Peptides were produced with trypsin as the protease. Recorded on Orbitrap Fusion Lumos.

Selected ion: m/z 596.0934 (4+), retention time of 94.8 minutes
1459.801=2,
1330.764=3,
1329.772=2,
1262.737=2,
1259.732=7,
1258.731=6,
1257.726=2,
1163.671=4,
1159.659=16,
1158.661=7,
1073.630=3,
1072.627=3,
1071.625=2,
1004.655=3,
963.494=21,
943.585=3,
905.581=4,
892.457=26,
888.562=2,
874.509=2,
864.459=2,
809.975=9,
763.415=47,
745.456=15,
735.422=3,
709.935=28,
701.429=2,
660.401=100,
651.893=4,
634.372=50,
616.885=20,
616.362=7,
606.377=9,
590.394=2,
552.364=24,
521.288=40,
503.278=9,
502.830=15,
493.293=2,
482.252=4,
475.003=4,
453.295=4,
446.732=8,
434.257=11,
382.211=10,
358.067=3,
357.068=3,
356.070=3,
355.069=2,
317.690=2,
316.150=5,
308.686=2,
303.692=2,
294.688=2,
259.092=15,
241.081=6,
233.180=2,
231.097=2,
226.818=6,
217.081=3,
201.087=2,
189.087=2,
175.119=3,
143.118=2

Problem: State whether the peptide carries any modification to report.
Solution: Yes, specifically a TMTpro tag on the N-terminus and a TMTpro tag on K15.

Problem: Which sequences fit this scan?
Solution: [+304.2071]-ESIEEAVSEVVNALK[+304.2071]R
Probability: 99%

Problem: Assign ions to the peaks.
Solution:
660.401 y9++
634.372 b3
763.415 b4
521.288 b2
709.935 y10++
892.457 b5
552.364 y7++
963.494 b6
616.885 y8++
259.092 int(EE)
502.830 y6++
745.456 y11++
434.257 b1
503.278 b2-H2O
809.975 y12++
606.377 a3
616.362 b3-H2O
241.081 int(EE-H2O)
316.150 int(VSE)
651.893 y9-NH3++
453.295 y5++
905.581 y5
217.081 int(SE)
175.119 y1
1004.655 y6
735.422 a4
864.459 a5
888.562 y5-NH3
201.087 int(EA)
493.293 a2
590.394 y2-NH3
189.087 int(SE-CO)
231.097 int(EE-CO)
701.429 y10-NH3++

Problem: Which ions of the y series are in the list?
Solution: y1, y5, y6, y7, y8, y9, y10, y11 and y12.

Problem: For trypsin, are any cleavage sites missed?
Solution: 1, on the C-terminal side of K15.

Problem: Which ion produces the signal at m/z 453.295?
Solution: The peak at m/z 453.295 comes from y5++, that is, the last 5 residues (NALKR), charge 2+.

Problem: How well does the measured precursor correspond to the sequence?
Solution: Compared with the calculated m/z (596.0937), the error amounts to -0.6 ppm.